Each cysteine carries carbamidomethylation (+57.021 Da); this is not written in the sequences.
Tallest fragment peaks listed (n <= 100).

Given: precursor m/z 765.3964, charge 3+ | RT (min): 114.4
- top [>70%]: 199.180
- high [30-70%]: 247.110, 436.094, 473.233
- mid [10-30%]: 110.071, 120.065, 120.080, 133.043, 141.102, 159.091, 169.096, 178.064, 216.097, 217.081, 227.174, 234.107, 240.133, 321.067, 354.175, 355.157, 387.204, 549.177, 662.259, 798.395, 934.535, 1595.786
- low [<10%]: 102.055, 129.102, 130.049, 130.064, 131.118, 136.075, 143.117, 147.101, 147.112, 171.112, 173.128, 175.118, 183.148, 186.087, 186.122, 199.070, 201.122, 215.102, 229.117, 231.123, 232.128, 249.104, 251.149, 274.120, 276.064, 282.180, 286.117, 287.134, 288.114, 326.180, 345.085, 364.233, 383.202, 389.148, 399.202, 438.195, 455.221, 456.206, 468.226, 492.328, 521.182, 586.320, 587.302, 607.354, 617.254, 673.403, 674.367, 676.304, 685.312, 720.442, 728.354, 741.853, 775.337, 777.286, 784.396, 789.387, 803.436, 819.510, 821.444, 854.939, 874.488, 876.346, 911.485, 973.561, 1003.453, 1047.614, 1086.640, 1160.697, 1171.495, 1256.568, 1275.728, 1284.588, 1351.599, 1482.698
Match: LICCDILDVLDKHLIPAANT
Chance of being right: 99%
Calculated monoisotopic mass: 2293.1810 Da
Precursor error: -5.9 ppm
Share of listed intensity explained: 52%
Bonds covered: 11 of 19
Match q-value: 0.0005
Measured neutral mass: 2293.167 Da
Termini: one end was not made by the enzyme
Matched peaks: {"a2": 199.180, "y5": 473.233, "internal CCD": 436.094, "immonium C(cam)": 133.043, "b2": 227.174, "internal PAAN": 354.175, "internal PAA": 240.133, "internal ICCD": 549.177, "y2-H2O": 216.097, "y2-NH3": 217.081, "b5": 662.259, "y1": 120.065, "b13(2+)": 798.395, "y2": 234.107, "immonium H": 110.071, "b3": 387.204, "b13": 1595.786, "y5-NH3": 456.206, "y3-H2O": 287.134, "y16(2+)": 874.488, "internal CDI": 389.148, "y5-H2O": 455.221, "y1-H2O": 102.055, "internal KHLI": 492.328, "b14(2+)": 854.939, "b6": 775.337, "y3-NH3": 288.114, "internal IPA": 282.180, "internal HLI": 364.233, "b13-H2O(2+)": 789.387, "b15(2+)": 911.485, "y6": 586.320, "b8": 1003.453}

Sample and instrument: The study's record names Mycobacterium tuberculosis and Homo sapiens. Sample details: extract: FASP tryptic digest. Proteins were subjected to digestion with trypsin. Fragmentation by HCD; spectra measured on Q Exactive.